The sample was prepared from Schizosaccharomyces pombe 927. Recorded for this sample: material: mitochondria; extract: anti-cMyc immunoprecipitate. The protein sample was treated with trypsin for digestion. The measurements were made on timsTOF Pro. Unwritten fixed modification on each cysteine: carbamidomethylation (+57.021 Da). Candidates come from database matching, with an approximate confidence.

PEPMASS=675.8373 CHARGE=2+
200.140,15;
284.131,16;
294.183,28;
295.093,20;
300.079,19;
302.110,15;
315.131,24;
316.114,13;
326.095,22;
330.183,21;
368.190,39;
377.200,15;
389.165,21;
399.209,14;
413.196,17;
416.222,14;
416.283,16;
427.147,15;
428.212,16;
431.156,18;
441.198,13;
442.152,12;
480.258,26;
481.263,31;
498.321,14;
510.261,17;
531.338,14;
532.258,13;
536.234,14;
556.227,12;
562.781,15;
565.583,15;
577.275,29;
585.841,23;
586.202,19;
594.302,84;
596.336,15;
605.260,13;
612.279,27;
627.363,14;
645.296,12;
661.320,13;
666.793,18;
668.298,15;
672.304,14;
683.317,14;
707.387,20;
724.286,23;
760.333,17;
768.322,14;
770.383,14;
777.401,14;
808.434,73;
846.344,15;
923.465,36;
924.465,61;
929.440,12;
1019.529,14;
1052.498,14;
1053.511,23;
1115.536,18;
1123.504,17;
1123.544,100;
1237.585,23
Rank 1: INAEDTINWFK (very high, 99%)
Formula: C62H91N15O19 | Theoretical neutral mass: 1349.6616 Da | Explained intensity: 36% | Bonds covered: 9 of 10 | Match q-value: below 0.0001 | Protein's organism: Schizosaccharomyces pombe | Neutral mass: 1349.660 Da | Order not shown by the fragments: F10-K11
Marked peaks: {"y9": 1123.544, "y4": 594.302, "y6": 808.434, "y7": 923.465, "y4-NH3": 577.275, "y2": 294.183, "y3": 480.258, "internal-NAE": 315.131, "y10": 1237.585, "y5": 707.387, "b4": 428.212, "a2": 200.140, "y8": 1052.498, "internal-AED": 316.114}